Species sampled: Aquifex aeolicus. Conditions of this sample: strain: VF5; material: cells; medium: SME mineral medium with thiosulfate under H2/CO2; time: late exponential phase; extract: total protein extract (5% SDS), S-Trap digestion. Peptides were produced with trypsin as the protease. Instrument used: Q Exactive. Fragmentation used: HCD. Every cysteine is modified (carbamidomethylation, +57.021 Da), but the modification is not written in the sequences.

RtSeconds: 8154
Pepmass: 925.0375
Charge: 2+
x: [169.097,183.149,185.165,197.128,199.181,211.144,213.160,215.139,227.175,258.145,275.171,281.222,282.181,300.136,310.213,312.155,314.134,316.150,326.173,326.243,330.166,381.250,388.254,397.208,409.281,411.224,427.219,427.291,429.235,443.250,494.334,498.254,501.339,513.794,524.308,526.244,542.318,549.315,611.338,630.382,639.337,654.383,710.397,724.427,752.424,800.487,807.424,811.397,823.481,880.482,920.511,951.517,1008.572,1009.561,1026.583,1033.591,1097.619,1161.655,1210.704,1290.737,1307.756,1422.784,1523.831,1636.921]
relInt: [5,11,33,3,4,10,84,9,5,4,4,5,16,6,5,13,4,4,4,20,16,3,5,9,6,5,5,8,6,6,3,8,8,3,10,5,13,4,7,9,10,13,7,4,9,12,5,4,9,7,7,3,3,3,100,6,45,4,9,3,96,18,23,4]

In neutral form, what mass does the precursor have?
Mass (neutral) 1848.060 Da, computed as (m/z − 1.00728) × 2.

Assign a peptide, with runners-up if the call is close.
{"VLITDPIAPEGIELLQK": "secure, 99%"}

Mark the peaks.
internal-AP at 169.097; internal-PI-CO at 183.149; a2 at 185.165; internal-IT-H2O at 197.128; internal-LI-CO at 199.181; internal-PI at 211.144; b2 at 213.160; internal-IT at 215.139; internal-LI at 227.175; y2-NH3 at 258.145; y2 at 275.171; internal-PIA at 282.181; internal-ITD-H2O at 312.155; internal-TDP at 314.134; internal-DPI at 326.173; b3 at 326.243; internal-ITD at 330.166; y3 at 388.254; internal-DPIA at 397.208; b4-H2O at 409.281; internal-IAPE at 411.224; internal-ITDP at 427.219; b4 at 427.291; internal-LITD at 443.250; y4 at 501.339; y9++ at 513.794; b5-H2O at 524.308; b5 at 542.318; y10++ at 549.315; y5 at 630.382; internal-PEGIEL at 639.337; y12++ at 654.383; y7 at 800.487; y9-H2O at 1008.572; y9-NH3 at 1009.561; y9 at 1026.583; y10 at 1097.619; y11 at 1210.704; y12-NH3 at 1290.737; y12 at 1307.756; y13 at 1422.784; y14 at 1523.831; y15 at 1636.921

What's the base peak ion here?
m/z 1026.583 is due to y9, that is, the last 9 residues (PEGIELLQK), charge 1+.